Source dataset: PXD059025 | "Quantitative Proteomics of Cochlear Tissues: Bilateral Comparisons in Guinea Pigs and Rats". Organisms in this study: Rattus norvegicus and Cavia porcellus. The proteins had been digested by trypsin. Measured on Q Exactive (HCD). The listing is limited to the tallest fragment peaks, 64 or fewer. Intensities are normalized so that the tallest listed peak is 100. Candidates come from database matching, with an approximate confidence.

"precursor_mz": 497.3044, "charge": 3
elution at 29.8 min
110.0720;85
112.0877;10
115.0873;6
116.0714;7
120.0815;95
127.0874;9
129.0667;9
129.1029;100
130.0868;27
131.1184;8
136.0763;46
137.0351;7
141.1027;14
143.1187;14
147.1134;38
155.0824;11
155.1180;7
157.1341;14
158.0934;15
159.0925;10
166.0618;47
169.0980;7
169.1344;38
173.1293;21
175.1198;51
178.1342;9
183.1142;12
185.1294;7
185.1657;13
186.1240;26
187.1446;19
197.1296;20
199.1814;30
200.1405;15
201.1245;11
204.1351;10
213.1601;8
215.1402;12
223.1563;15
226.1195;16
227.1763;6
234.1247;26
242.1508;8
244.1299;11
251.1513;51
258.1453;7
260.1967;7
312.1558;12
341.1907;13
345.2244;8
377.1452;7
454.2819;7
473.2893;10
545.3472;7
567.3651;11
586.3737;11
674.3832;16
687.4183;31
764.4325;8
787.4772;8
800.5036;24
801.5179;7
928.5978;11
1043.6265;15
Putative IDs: {"IHPVDKLTIQGLR": "near certain"}
Formula: C67H116N20O18; Calculated mass: 1488.8776 Da; Precursor mass error: +9.2 ppm; Matched intensity: 28%; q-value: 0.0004; Source protein: Aconitate hydratase, mitochondrial (ACO2, A0A286XB06); Protein positions: 718-730; Protein's organism: Cavia porcellus; Observed mass: 1488.891 Da; Order not shown by the fragments: I1-H2, P3-V4, G11-L12
What each peak is:
110.0720 → H immonium
112.0877 → R-NH3 immonium
158.0934 → y1-NH3
175.1198 → y1
223.1563 → a2
251.1513 → b2
312.1558 → int(PVD)
345.2244 → y3
473.2893 → y4
586.3737 → y5
687.4183 → y6
800.5036 → y7
928.5978 → y8
1043.6265 → y9